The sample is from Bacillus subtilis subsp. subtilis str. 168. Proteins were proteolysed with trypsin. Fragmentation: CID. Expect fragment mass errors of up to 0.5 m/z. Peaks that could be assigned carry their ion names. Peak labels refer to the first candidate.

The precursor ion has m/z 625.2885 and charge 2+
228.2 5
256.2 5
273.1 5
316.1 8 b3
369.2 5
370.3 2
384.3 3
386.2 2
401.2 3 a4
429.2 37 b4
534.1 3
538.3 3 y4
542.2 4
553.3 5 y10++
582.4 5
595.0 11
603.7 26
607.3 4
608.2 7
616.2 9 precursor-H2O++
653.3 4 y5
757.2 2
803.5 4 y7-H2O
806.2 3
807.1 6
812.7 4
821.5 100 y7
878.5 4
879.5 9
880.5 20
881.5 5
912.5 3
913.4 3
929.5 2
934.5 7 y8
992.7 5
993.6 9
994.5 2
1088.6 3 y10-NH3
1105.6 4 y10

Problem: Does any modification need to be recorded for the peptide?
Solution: Yes, the following: carbamylation on the N-terminus.

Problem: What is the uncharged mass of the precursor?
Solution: Applying (m/z − 1.00728) × 2 yields 1248.562 Da.

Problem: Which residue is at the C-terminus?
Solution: Lysine, symbol K.

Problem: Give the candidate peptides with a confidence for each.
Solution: [+43.0058]-TGNLPADEDFK (90%)

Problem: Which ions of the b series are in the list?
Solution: b3 and b4.